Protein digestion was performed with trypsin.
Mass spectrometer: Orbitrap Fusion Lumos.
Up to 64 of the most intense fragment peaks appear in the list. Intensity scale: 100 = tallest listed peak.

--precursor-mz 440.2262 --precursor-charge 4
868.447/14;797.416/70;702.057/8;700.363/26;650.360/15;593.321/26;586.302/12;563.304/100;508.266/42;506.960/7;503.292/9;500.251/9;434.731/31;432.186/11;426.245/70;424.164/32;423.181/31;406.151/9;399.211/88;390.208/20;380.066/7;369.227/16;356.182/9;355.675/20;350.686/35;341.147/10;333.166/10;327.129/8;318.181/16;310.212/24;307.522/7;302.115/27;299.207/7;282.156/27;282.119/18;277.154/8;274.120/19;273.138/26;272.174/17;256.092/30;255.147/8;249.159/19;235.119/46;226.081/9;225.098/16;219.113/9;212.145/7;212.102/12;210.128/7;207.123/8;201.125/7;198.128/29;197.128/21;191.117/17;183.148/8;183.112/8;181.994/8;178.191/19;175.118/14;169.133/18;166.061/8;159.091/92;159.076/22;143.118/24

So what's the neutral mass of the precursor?
In daltons, 1756.876, from (m/z − 1.00728) × 4.

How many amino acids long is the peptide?
Number of residues: 16.

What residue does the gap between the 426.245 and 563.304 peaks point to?
The peaks are 137.059 apart, matching histidine (H) with residue mass 137.059.

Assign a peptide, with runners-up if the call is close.
SADWLGLFAPHHGPPR (prob. 99%)

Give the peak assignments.
b_2 at 159.08 | imm W at 159.09 | y_1 at 175.12 | internal FA-CO at 191.12 | internal PH-CO at 207.12 | internal FA at 219.11 | internal PH at 235.12 | y_2-NH3 at 255.15 | b_3-H2O at 256.09 | y_2 at 272.17 | internal DW-CO at 274.12 | y_5²⁺ at 282.16 | internal DW at 302.12 | internal GLF at 318.18 | y_6²⁺ at 350.69 | y_3 at 369.23 | y_7²⁺ at 399.21 | y_4 at 426.25 | y_8²⁺ at 434.73 | y_9²⁺ at 508.27 | y_5 at 563.30 | y_11²⁺ at 593.32 | y_6 at 700.36 | y_7 at 797.42 | y_8 at 868.45

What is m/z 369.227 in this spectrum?
m/z 369.227 is identified as y_3, representing the last 3 residues (PPR), charge 1+.

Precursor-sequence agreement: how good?
The deviation from the calculated m/z of 440.2272 is -2.3 ppm.

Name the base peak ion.
The ion y_5 accounts for m/z 563.304: the last 5 residues (HGPPR), charge 1+.

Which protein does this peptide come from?
Acyl-coenzyme A diphosphatase NUDT19 (NUDT19, A8MXV4), residues 73 to 88.